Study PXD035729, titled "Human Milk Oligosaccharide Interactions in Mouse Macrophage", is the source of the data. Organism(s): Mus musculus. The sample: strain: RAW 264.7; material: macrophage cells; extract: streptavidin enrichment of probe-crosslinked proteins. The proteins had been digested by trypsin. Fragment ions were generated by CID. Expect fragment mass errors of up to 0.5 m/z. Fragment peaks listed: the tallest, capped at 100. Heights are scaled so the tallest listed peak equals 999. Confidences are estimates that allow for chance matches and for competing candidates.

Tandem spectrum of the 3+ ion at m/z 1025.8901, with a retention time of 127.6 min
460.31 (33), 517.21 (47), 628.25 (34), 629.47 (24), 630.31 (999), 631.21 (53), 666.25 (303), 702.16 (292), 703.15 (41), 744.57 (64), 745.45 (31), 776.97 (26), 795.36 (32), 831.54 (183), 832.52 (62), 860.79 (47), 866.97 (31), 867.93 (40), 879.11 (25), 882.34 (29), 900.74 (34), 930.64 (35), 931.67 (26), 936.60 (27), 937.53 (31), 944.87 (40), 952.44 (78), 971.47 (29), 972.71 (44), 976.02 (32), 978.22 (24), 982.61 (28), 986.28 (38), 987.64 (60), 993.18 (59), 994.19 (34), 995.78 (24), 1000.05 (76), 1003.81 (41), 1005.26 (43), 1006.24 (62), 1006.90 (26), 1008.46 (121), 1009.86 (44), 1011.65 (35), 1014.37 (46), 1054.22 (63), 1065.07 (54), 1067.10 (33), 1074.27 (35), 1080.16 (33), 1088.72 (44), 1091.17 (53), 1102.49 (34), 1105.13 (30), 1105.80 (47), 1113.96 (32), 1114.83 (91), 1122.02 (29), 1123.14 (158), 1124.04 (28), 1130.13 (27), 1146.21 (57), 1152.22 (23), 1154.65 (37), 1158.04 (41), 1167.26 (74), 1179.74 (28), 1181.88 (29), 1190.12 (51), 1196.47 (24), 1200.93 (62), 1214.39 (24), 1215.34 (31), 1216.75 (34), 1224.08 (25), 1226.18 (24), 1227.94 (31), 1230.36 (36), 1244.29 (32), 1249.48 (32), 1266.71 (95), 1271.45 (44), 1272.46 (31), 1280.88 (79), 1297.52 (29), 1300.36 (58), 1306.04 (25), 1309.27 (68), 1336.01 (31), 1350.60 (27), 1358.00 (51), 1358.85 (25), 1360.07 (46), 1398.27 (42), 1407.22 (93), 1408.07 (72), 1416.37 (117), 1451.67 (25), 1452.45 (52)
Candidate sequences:
1. K[TMT6plex]GTITIQDTGIGMTQEELVSNLGTIAR: fairly high, 90%
Theoretical neutral mass: 3074.6485 Da; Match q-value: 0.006; Protein's organism: Mus musculus; Precursor neutral mass: 3074.648 Da; Residues the ladder does not order: K1-L18, L22-G23, T24-R27
Interpreted peaks:
460.31 y4
630.31 y6
631.21 y6 M+1
744.57 y7
745.45 y7 M+1
831.54 y8
832.52 y8 M+1
930.64 y9
931.67 y9 M+1
1008.46 b17-H2O(2+) or b17-NH3(2+)
1123.14 b19(2+)
1407.22 b25-H2O(2+) or b25-NH3(2+)